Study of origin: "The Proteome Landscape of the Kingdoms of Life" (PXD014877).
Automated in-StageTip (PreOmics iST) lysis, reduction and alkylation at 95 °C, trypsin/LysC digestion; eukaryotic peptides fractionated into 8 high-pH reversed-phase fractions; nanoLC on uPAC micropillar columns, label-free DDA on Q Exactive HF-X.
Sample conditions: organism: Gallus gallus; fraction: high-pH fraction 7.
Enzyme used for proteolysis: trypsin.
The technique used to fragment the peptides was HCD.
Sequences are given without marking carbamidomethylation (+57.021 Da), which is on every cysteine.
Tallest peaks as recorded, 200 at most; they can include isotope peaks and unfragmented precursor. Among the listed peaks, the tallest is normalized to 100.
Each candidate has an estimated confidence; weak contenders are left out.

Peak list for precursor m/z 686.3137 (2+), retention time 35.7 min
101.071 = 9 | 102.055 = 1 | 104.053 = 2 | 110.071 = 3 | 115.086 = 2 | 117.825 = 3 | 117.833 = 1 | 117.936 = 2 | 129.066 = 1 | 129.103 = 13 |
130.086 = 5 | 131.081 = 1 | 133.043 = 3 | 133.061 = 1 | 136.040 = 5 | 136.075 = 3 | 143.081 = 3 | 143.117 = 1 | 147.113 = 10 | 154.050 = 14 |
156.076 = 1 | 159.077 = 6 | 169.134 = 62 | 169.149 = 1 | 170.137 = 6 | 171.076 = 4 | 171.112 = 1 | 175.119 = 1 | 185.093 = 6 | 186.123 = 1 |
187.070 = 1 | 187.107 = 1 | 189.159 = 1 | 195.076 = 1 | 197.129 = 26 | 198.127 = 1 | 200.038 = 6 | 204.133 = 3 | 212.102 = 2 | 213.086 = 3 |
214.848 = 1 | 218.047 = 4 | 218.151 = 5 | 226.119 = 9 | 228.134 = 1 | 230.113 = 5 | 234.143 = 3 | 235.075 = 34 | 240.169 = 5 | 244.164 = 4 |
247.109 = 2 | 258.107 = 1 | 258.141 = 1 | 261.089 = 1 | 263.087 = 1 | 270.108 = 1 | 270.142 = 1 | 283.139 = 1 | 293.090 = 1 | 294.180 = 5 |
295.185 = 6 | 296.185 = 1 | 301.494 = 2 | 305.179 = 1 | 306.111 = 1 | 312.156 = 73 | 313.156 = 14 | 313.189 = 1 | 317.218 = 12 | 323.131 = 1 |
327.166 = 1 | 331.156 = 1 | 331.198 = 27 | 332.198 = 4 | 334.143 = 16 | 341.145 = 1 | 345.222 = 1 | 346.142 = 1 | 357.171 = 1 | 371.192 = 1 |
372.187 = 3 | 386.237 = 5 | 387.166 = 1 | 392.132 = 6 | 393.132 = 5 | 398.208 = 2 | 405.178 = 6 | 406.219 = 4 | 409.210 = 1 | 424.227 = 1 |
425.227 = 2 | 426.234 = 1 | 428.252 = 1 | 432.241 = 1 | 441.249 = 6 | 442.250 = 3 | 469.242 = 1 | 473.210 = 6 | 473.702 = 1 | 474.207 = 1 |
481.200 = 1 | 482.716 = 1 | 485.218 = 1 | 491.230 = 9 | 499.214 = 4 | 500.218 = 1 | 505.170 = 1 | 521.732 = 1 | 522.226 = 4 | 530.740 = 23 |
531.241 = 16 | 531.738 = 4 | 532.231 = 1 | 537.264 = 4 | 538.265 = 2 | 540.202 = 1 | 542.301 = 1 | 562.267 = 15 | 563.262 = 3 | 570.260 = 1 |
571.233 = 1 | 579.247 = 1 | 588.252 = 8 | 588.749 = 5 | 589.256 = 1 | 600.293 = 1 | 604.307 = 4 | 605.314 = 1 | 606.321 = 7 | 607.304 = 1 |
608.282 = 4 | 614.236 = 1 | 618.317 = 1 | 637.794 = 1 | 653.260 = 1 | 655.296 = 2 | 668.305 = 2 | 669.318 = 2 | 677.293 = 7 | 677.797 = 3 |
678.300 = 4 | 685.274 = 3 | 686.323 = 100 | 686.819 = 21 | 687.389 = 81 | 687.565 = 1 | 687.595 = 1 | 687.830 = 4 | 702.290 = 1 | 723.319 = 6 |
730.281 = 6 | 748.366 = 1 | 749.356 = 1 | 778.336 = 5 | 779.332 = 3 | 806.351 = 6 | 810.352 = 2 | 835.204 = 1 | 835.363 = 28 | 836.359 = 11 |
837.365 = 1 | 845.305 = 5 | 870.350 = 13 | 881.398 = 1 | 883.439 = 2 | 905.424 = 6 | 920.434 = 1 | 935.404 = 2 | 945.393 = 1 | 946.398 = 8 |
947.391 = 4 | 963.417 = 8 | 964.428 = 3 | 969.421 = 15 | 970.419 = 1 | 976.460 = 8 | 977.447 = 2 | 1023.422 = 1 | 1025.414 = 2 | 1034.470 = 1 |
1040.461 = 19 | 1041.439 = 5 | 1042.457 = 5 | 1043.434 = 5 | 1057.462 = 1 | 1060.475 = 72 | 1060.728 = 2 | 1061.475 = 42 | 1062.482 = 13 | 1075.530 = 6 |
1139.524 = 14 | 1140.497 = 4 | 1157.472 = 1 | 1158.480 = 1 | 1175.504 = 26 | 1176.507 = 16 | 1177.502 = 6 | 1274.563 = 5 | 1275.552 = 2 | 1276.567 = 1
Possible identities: {"PVDPQGTDACPSK": "almost certain"}
Mods: only the fixed ones | Calculated monoisotopic mass: 1370.6136 Da | Error: -0.6 ppm | Cleavages seen: 12 of 12 | Source protein: Mitochondrial ribonuclease P catalytic subunit (PRORP, A0A8V0XUJ9) | Protein's organism: Gallus gallus | Observed mass: 1370.613 Da | Specificity: one end was not made by the enzyme
Ion assignments:
- Imm-Q, 101.071
- y1-H2O+, 129.103
- y1-NH3+, 130.086
- internal GT-CO, 131.081
- Imm-C(cam), 133.043
- y1+, 147.113
- internal GT, 159.077
- a2+, 169.134
- a2+ 13C, 170.137
- internal PS, 185.093
- internal DA, 187.070
- b2+, 197.129
- internal DP, 213.086
- internal PQ, 226.119
- y2+, 234.143
- internal PQG, 283.139
- b3+, 312.156
- b3+ 13C, 313.156
- y3-H2O+, 313.189
- y3+, 331.198
- y3+ 13C, 332.198
- internal DPQ, 341.145
- b4+, 409.210
- y9-NH3++, 473.702
- y4-NH3+, 474.207
- y4+, 491.230
- internal PQGTD, 499.214
- internal PQGTD 13C, 500.218
- y10-H2O++, 521.732
- y10-NH3++, 522.226
- y10++, 530.740
- y10++ 13C, 531.241
- y10++ 13C2, 531.738
- b5+, 537.264
- b5+ 13C, 538.265
- y5+, 562.267
- y11-H2O++, 579.247
- y11++, 588.252
- y11++ 13C, 588.749
- y11++ 13C2, 589.256
- y12++, 637.794
- y6+, 677.293
- y6+ 13C, 678.300
- y7+, 778.336
- y8+, 835.363
- y8+ 13C, 836.359
- y8+ 13C2, 837.365
- b9+, 881.398
- y9-NH3+, 946.398
- y9+, 963.417
- y9+ 13C, 964.428
- b10-H2O+, 1023.422
- b10+, 1041.439
- y10-H2O+, 1042.457
- y10+, 1060.475
- y10+ 13C, 1061.475
- y10+ 13C2, 1062.482
- y11-NH3+, 1158.480
- y11+, 1175.504
- y11+ 13C, 1176.507
- y11+ 13C2, 1177.502
- y12+, 1274.563